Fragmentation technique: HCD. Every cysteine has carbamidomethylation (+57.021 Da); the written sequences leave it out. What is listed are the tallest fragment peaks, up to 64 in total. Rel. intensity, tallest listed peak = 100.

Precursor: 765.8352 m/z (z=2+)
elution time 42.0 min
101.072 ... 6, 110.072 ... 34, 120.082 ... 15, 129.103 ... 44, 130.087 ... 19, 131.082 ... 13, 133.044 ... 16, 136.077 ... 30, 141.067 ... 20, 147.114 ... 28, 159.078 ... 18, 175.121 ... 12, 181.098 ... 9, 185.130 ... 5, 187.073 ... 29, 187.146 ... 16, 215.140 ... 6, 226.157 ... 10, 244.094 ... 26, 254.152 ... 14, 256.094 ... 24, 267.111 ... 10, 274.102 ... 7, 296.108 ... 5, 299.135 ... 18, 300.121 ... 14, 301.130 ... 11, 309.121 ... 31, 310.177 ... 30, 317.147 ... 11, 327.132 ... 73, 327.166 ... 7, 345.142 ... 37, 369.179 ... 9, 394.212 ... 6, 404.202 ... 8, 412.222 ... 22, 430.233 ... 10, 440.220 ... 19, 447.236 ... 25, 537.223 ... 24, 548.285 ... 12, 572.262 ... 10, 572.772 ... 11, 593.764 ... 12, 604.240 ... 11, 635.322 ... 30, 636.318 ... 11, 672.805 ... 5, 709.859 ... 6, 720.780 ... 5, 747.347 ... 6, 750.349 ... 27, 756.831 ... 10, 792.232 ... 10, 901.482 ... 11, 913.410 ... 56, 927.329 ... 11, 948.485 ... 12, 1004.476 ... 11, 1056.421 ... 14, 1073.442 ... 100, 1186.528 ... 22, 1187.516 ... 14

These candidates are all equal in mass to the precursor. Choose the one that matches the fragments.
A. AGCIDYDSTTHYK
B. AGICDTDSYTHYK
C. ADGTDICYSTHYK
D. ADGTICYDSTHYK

ADGTICYDSTHYK, candidate D.

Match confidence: high
Fragment annotation: H immonium = 110.072, y(1)-H2O+ = 129.103, y(1)-NH3+ = 130.087, C(cam) immonium = 133.044, Y immonium = 136.077, y(1)+ = 147.114, a(2)+ = 159.078, b(2)+ = 187.073, TI-CO internal = 187.146, TI internal = 215.140, b(3)+ = 244.094, HY internal = 301.130, y(2)+ = 310.177, a(4)+ = 317.147, b(4)-H2O+ = 327.132, b(4)+ = 345.142, b(5)-H2O+ = 440.220, y(3)+ = 447.236, y(8)++ = 537.223, y(4)+ = 548.285, y(9)++ = 593.764, y(5)+ = 635.322, y(11)++ = 672.805, y(6)+ = 750.349, prec-H2O++ = 756.831, y(7)+ = 913.410, y(8)-NH3+ = 1056.421, y(8)+ = 1073.442, y(9)+ = 1186.528